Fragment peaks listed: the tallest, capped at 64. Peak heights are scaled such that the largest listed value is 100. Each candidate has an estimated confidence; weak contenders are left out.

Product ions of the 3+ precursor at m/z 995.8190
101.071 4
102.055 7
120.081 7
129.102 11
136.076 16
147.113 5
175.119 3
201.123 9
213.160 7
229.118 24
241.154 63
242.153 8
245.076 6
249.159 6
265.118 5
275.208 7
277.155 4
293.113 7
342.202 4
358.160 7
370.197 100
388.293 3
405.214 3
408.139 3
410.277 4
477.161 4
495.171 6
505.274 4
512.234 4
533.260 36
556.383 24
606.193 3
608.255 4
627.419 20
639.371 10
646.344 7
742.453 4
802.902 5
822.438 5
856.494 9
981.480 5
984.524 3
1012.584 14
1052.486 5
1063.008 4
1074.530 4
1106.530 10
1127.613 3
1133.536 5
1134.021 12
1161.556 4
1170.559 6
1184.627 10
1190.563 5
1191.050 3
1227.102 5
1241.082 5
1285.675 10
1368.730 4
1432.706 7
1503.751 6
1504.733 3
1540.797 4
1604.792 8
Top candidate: (+27.99)-IVEYLQSYDEITAM(+15.99)TGDGVNDAPALKK
Assignment confidence: highly likely
PTMs: formylation on the N-terminus and oxidation on M14
Formula: C130H205N31O47S
Theoretical neutral mass: 2984.4325 Da
Precursor mass error: +0.9 ppm
Intensity explained: 84%
Bond coverage: 21 of 26
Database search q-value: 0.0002
Protein: Sarcoplasmic/endoplasmic reticulum calcium ATPase 1 (Atp2a1, Q8R429)
Protein positions: 687-713
Order taken from the database: I1-V2, D9-I11, G18-V19, P23-A24
Explained peaks: 101.07 -> Imm-Q, 102.06 -> Imm-E, 129.10 -> y1-H2O, 136.08 -> Imm-Y, 147.11 -> y1, 201.12 -> internal VE-CO, 213.16 -> a2, 229.12 -> internal VE, 241.15 -> b2, 245.08 -> internal DE, 249.16 -> internal YL-CO, 265.12 -> internal EY-CO, 275.21 -> y2, 277.16 -> internal YL, 293.11 -> internal EY, 342.20 -> a3, 358.16 -> internal DEI, 370.20 -> b3, 388.29 -> y3, 405.21 -> internal YLQ, 408.14 -> internal YDE, 410.28 -> internal PALK, 495.17 -> internal SYDE, 533.26 -> b4, 556.38 -> y5, 627.42 -> y6, 646.34 -> b5, 742.45 -> y7, 802.90 -> y16^2+, 856.49 -> y8, 981.48 -> y19^2+, 1012.58 -> y10, 1063.01 -> y20^2+, 1074.53 -> y21-CH4SO^2+, 1106.53 -> y21^2+, 1127.61 -> y11, 1161.56 -> y22-H2O^2+, 1170.56 -> y22^2+, 1184.63 -> y12, 1227.10 -> y23^2+, 1285.68 -> y13, 1432.71 -> y14, 1503.75 -> y15, 1540.80 -> y16-CH4SO, 1604.79 -> y16

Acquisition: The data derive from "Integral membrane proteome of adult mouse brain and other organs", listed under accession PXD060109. Sample origin: Mus musculus. Experimental condition: genotype: wild type; material: skeletal muscle; extract: integral membrane fraction (carbonate-extracted); time: adult. Proteins were subjected to digestion with trypsin.